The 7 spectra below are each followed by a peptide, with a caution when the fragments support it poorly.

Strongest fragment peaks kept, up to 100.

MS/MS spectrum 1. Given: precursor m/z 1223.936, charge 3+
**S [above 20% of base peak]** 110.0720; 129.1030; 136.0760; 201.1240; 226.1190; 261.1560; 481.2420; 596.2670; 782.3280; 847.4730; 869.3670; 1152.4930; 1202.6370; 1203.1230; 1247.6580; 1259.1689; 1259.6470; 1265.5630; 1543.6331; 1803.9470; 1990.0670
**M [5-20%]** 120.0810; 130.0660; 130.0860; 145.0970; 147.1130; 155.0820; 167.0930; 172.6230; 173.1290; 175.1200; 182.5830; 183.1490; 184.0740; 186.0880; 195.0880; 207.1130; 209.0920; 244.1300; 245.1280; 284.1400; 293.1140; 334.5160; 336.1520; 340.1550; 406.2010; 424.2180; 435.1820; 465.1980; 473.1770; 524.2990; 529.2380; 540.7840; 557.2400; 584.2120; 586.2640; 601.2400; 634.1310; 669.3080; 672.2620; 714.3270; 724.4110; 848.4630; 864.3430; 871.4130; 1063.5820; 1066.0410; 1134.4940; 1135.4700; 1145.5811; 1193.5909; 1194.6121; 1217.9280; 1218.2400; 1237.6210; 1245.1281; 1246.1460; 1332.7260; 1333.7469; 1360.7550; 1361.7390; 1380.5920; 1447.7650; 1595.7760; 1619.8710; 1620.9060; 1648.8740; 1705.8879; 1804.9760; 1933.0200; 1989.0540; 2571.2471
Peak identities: [(110.0720, "imm(H)"), (120.0810, "imm(F)"), (129.1030, "y1-H2O"), (130.0860, "y1-NH3"), (136.0760, "imm(Y)"), (145.0970, "a2"), (147.1130, "y1"), (155.0820, "b2-H2O"), (167.0930, "internal GH-CO"), (173.1290, "internal IS-CO"), (195.0880, "internal GH"), (201.1240, "internal IS"), (244.1300, "y2-NH3"), (245.1280, "internal PF"), (261.1560, "y2"), (284.1400, "internal PW"), (293.1140, "internal YE"), (336.1520, "b3"), (424.2180, "y3"), (435.1820, "y8++"), (465.1980, "b4"), (473.1770, "internal GHYD"), (481.2420, "y4"), (529.2380, "internal HYDL"), (596.2670, "y5"), (672.2620, "internal PWSGED"), (724.4110, "b13++"), (782.3280, "y7"), (847.4730, "b7"), (869.3670, "y8"), (1134.4940, "y10-H2O"), (1135.4700, "y10-NH3"), (1145.5811, "b21++"), (1152.4930, "y10"), (1194.6121, "b22-NH3++"), (1203.1230, "b22++"), (1217.9280, "precursor-H2O+++"), (1218.2400, "precursor-NH3+++"), (1247.6580, "b11"), (1259.6470, "b23++"), (1265.5630, "y11"), (1360.7550, "b12"), (1380.5920, "y12"), (1933.0200, "b18"), (1990.0670, "b19")]
Assignment: TAYELLRPFGVISSIGVQ(deam)GHYDLPWSGEDGYNK (uncertain)

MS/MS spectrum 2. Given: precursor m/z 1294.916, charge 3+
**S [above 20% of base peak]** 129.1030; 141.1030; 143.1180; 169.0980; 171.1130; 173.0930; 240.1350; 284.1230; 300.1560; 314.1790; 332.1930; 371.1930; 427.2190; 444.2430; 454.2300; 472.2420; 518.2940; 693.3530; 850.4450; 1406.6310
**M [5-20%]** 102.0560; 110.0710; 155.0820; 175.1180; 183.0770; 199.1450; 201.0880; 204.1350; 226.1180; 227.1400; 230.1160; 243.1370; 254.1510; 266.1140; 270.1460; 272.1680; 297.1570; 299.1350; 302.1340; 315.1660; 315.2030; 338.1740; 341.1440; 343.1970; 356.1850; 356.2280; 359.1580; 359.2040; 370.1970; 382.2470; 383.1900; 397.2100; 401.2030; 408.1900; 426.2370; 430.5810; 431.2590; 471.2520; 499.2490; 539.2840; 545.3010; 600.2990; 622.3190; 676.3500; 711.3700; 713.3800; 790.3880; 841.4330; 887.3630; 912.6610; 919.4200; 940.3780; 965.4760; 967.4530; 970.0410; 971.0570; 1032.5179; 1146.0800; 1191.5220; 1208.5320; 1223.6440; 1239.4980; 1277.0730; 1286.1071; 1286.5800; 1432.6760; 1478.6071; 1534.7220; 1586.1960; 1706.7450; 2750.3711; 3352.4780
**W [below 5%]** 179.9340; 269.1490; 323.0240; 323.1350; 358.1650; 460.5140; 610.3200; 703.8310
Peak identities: [(102.0560, "imm(E)"), (110.0710, "imm(H)"), (129.1030, "y1-H2O"), (141.1030, "internal PA-CO"), (143.1180, "a2"), (155.0820, "internal AT-H2O"), (169.0980, "internal PA"), (171.1130, "b2"), (173.0930, "internal AT"), (183.0770, "internal EA-H2O"), (201.0880, "internal EA"), (204.1350, "y2"), (226.1180, "internal GAP"), (230.1160, "internal TQ"), (240.1350, "internal PAA"), (270.1460, "internal ATP"), (284.1230, "internal EAT-H2O"), (297.1570, "internal AGAP"), (299.1350, "internal PSN"), (300.1560, "b3"), (302.1340, "internal EAT"), (315.1660, "y3-NH3"), (332.1930, "y3"), (343.1970, "a4"), (359.1580, "internal ETAG"), (371.1930, "b4"), (397.2100, "y7++"), (431.2590, "y4"), (444.2430, "a5"), (454.2300, "b5-H2O"), (472.2420, "b5"), (518.2940, "y5"), (622.3190, "b7-H2O"), (693.3530, "b8-H2O"), (703.8310, "y14++"), (711.3700, "b8"), (850.4450, "y8"), (965.4760, "y9"), (1191.5220, "y12-NH3"), (1534.7220, "y16"), (1586.1960, "y31++")]
Assignment: GLEATPAAPSNTQSWADDHPETAGAPTGADDGFQSVQGK as its M+1 isotope (favoured); else GLEATPAAPSN(deam)TQSWADDHPETAGAPTGADDGFQSVQGK (outside chance)
A deamidated peptide is hard to tell from a heavier isotope of the unmodified one.
Source protein: YAG7-like dimerisation domain-containing protein (NCU03399, Q7RY12)

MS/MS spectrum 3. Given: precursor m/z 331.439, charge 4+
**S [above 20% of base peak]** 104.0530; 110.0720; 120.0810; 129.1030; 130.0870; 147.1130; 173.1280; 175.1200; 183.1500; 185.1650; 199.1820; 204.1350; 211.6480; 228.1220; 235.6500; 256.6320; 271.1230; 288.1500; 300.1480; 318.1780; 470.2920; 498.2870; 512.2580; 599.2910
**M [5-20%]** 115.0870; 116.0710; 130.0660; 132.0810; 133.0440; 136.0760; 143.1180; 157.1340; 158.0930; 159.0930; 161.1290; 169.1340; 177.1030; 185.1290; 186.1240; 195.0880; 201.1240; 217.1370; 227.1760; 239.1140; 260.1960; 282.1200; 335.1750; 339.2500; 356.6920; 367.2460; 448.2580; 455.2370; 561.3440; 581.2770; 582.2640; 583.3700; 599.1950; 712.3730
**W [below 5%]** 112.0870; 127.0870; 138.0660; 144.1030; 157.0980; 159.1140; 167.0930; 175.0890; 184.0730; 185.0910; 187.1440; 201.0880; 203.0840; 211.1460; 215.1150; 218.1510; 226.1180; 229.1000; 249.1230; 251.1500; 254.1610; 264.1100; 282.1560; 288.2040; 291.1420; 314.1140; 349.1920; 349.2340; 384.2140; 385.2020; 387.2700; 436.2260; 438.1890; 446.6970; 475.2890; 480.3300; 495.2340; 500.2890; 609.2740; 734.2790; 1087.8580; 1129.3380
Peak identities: [(104.0530, "imm(M)"), (110.0720, "imm(H)"), (112.0870, "imm(R-NH3)"), (158.0930, "y1-NH3"), (167.0930, "internal GH-CO"), (173.1280, "internal LS-CO"), (175.1200, "y1"), (183.1500, "internal PI-CO"), (195.0880, "internal GH"), (199.1820, "internal IL-CO"), (201.1240, "internal LS"), (211.1460, "internal PI"), (227.1760, "internal IL"), (228.1220, "y3++"), (254.1610, "internal RP"), (256.6320, "y4++"), (264.1100, "internal SGH-H2O"), (271.1230, "b2-NH3"), (282.1200, "internal SGH"), (288.1500, "b2"), (291.1420, "y5-H2O++"), (300.1480, "y5++"), (318.1780, "y2"), (356.6920, "y6++"), (367.2460, "internal RPI"), (385.2020, "b3"), (455.2370, "y3"), (470.2920, "a4"), (480.3300, "internal RPIL"), (495.2340, "y4-NH3"), (498.2870, "b4"), (512.2580, "y4"), (581.2770, "y5-H2O"), (582.2640, "y5-NH3"), (599.2910, "y5"), (712.3730, "y6")]
Assignment: MRPILLSGHE(me)R (probable)
Calculated monoisotopic mass: 1321.7289 Da | Source protein: Eukaryotic translation initiation factor 3 subunit I (tif-34, Q7RXH4) | Residues whose order the peaks leave open: M1-R2

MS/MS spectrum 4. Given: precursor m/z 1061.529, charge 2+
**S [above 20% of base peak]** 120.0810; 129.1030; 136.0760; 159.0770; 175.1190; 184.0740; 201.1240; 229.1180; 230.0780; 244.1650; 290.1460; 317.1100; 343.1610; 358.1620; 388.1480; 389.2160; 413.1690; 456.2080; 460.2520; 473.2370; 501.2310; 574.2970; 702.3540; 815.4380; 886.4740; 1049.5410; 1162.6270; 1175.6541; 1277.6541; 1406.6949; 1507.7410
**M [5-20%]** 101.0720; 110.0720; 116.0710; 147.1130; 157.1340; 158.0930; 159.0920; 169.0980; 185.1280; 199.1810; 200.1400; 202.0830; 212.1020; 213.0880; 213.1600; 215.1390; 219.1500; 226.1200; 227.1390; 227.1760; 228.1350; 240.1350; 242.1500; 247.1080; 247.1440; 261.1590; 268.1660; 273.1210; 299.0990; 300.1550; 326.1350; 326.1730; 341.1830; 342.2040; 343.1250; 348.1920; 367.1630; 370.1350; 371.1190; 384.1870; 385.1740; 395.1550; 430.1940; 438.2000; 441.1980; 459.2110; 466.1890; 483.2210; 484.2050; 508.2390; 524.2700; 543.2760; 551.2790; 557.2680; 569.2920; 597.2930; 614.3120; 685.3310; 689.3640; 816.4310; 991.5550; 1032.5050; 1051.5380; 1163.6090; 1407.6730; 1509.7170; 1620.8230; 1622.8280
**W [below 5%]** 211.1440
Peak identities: [(101.0720, "imm(Q)"), (136.0760, "imm(Y)"), (157.1340, "internal AL-CO"), (158.0930, "y1-NH3"), (159.0770, "b2"), (175.1190, "y1"), (184.0740, "internal SN-H2O"), (185.1280, "internal AL"), (199.1810, "internal LL-CO"), (201.1240, "internal DL-CO"), (202.0830, "internal SN"), (215.1390, "internal LT"), (227.1760, "internal LL"), (229.1180, "internal DL"), (230.0780, "internal ND"), (242.1500, "internal LQ"), (273.1210, "b3"), (290.1460, "y2"), (299.0990, "internal SND-H2O"), (317.1100, "internal SND"), (342.2040, "internal DLL"), (343.1610, "internal NDL"), (348.1920, "internal IYA"), (358.1620, "internal EDI"), (370.1350, "b4-H2O"), (371.1190, "b4-NH3"), (388.1480, "b4"), (389.2160, "y3"), (430.1940, "internal SNDL"), (459.2110, "internal LTED"), (460.2520, "y4"), (473.2370, "a5"), (483.2210, "b5-H2O"), (484.2050, "b5-NH3"), (501.2310, "b5"), (557.2680, "y5-NH3"), (574.2970, "y5"), (597.2930, "b6-NH3"), (614.3120, "b6"), (685.3310, "y6-NH3"), (702.3540, "y6"), (815.4380, "y7"), (886.4740, "y8"), (1032.5050, "y9-NH3"), (1049.5410, "y9"), (1162.6270, "y10"), (1277.6541, "y11"), (1406.6949, "y12"), (1507.7410, "y13"), (1620.8230, "y14")]
Assignment: ASNDLLTEDIYALQNAVDR as its M+1 isotope (secure)
Calculated monoisotopic mass: 2120.0386 Da | Source protein: Uncharacterized protein (NCU09222, Q7S3A0) | Residues whose order the peaks leave open: A1-S2

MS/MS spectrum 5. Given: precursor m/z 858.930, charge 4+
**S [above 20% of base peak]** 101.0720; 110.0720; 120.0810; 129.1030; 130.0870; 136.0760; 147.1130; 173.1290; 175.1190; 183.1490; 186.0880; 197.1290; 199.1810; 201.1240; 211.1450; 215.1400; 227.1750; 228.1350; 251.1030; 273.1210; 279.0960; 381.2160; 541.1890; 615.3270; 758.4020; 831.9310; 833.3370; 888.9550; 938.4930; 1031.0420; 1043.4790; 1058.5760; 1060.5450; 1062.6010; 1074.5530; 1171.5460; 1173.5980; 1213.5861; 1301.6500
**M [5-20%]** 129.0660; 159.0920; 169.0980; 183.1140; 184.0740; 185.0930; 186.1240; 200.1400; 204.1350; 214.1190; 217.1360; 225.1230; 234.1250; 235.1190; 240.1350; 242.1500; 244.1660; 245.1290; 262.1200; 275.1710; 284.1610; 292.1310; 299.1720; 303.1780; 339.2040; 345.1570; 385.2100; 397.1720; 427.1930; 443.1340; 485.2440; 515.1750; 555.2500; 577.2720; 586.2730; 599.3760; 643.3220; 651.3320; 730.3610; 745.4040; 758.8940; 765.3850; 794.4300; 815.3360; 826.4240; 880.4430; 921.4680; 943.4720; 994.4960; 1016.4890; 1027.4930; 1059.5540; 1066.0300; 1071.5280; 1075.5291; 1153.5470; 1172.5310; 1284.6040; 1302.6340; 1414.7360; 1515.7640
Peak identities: [(101.0720, "imm(Q)"), (110.0720, "imm(H)"), (120.0810, "imm(F)"), (129.1030, "y1-H2O"), (130.0870, "y1-NH3"), (136.0760, "imm(Y)"), (147.1130, "y1"), (173.1290, "internal LS-CO"), (183.1140, "internal LS-H2O"), (183.1490, "internal PL-CO"), (186.0880, "internal GQ"), (186.1240, "internal VN-CO"), (197.1290, "internal TL-H2O"), (200.1400, "internal QV-CO"), (201.1240, "internal LS"), (211.1450, "internal PL"), (214.1190, "internal VN"), (215.1400, "internal TL"), (228.1350, "internal QV"), (234.1250, "internal NF-CO"), (235.1190, "internal PH"), (242.1500, "internal LQ"), (251.1030, "a2"), (262.1200, "internal NF"), (273.1210, "internal SGQ"), (279.0960, "b2"), (292.1310, "internal YQ"), (339.2040, "internal PLQ"), (381.2160, "y3"), (427.1930, "internal TSHT"), (577.2720, "b10-H2O++"), (586.2730, "b10++"), (615.3270, "y5"), (651.3320, "y11++"), (758.4020, "y13++"), (815.3360, "b7-H2O"), (831.9310, "y14++"), (833.3370, "b7"), (880.4430, "y15-NH3++"), (888.9550, "y15++"), (938.4930, "y16++"), (1031.0420, "y18++"), (1043.4790, "b9"), (1058.5760, "y9"), (1066.0300, "b19++"), (1074.5530, "y19++"), (1153.5470, "b10-H2O"), (1171.5460, "b10"), (1173.5980, "y10"), (1284.6040, "b11"), (1301.6500, "y11"), (1414.7360, "y12"), (1515.7640, "y13")]
Assignment: DYQTSHTPLQLSGQVNFTLQDSLSRPHSFK as its M+1 isotope (secure)
Calculated monoisotopic mass: 3430.6906 Da | Source protein: Multifunctional protein pyr-3 (pyr-3, Q7S8A6) | Residues whose order the peaks leave open: D1-Y2, Q3-T7, P8-L9, G13-Q14, S22-R25, P26-H27, S28-F29

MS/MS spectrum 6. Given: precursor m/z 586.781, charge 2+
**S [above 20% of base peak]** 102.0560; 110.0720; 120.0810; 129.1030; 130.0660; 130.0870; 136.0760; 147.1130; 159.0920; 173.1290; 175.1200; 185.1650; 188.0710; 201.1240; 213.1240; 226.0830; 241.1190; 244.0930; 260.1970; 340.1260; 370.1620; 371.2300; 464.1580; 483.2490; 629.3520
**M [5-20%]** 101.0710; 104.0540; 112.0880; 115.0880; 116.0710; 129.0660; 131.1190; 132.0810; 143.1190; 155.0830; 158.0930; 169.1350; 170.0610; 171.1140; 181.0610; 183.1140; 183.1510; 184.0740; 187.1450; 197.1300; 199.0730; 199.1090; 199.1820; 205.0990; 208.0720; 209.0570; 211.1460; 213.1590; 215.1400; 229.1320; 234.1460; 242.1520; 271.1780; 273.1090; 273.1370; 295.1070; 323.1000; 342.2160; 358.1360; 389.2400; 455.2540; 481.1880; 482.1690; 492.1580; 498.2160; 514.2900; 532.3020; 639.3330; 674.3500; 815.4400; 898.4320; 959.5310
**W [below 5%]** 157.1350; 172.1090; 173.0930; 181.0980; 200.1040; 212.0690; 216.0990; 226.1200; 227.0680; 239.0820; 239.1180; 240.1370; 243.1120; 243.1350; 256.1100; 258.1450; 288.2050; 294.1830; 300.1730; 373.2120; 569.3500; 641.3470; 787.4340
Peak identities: [(102.0560, "a1"), (129.1030, "y1-H2O"), (130.0870, "y1-NH3"), (147.1130, "y1"), (159.0920, "imm(W)"), (216.0990, "a2"), (226.0830, "b2-H2O"), (227.0680, "b2-NH3"), (244.0930, "b2"), (260.1970, "y2"), (340.1260, "b3-H2O"), (358.1360, "b3"), (370.1620, "internal PE(me)E"), (371.2300, "y3-H2O"), (389.2400, "y3"), (483.2490, "internal PE(me)EL"), (514.2900, "y4-H2O"), (532.3020, "y4"), (629.3520, "y5")]
Assignment: ENNWPE(me)ELK (probable)
Calculated monoisotopic mass: 1171.5510 Da | Source protein: Aconitate hydratase, mitochondrial (tca-3, Q7S4W0) | Residues whose order the peaks leave open: E1-N2

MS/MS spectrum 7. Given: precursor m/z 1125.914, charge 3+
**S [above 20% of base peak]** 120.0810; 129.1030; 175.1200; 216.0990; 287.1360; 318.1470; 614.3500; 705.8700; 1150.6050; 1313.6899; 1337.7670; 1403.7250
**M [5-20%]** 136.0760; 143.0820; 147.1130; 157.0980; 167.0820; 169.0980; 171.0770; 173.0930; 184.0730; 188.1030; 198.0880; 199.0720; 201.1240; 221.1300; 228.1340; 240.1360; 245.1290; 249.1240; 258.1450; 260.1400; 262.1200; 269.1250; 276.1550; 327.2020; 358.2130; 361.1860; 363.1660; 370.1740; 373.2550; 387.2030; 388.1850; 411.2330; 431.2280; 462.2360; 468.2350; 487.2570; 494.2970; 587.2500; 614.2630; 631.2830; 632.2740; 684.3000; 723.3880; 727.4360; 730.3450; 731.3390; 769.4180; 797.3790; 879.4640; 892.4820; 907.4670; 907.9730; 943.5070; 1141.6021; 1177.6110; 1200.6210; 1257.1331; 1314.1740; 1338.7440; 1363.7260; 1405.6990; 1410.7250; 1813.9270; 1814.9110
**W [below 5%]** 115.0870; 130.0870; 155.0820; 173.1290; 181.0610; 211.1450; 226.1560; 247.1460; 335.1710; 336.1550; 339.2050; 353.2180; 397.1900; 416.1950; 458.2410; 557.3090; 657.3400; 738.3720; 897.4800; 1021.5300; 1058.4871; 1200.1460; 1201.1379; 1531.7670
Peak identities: [(120.0810, "imm(F)"), (129.1030, "internal GV-CO"), (136.0760, "imm(Y)"), (155.0820, "internal GP"), (157.0980, "internal GV"), (173.0930, "internal TA"), (175.1200, "y1"), (188.1030, "a2"), (198.0880, "b2-H2O"), (199.0720, "b2-NH3"), (216.0990, "b2"), (226.1560, "internal PK"), (228.1340, "internal QV"), (245.1290, "internal PF"), (247.1460, "internal FV"), (262.1200, "internal GGF"), (269.1250, "b3-H2O"), (287.1360, "b3"), (327.2020, "internal QVV"), (358.2130, "internal PFL"), (361.1860, "internal GGFV"), (363.1660, "internal TGGF"), (370.1740, "b4-H2O"), (373.2550, "y3"), (388.1850, "b4"), (411.2330, "internal GPKQ"), (487.2570, "internal PFLE"), (631.2830, "b7-H2O"), (632.2740, "b7-NH3"), (730.3450, "b8-H2O"), (731.3390, "b8-NH3"), (892.4820, "y7"), (907.4670, "y16++"), (907.9730, "y16++ M+1"), (1021.5300, "y8"), (1141.6021, "y20-H2O++"), (1150.6050, "y20++"), (1177.6110, "y10"), (1200.1460, "y21++"), (1314.1740, "y23++"), (1363.7260, "y24++"), (1403.7250, "y12"), (1531.7670, "y13"), (1813.9270, "y16")]
Assignment: NTATGGFVLN(deam)VPFLEGPKQPEGVEYEQVVVR as its M+1 isotope (favoured); else NTATGGFVLNVPFLEGPKQPEGVEYEQVVVR as its M+2 isotope (outside chance)
A deamidated peptide is hard to tell from a heavier isotope of the unmodified one.
Source protein: Dolichyl-diphosphooligosaccharide--protein glycosyltransferase subunit 1 (NCU02541, Q7SHS3)

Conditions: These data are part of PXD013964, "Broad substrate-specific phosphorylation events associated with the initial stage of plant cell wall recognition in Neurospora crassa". The biological source of the sample is Neurospora crassa. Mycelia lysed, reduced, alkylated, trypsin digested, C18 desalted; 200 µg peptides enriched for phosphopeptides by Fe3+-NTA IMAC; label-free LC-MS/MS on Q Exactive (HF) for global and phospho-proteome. Sample details: strain: FGSC 2489; genotype: wild type; medium: Vogel's salts, pre-grown on 2% sucrose; treatment: cellobiose; dose: 0.5%; time: 2 minute. Proteins were proteolysed with trypsin.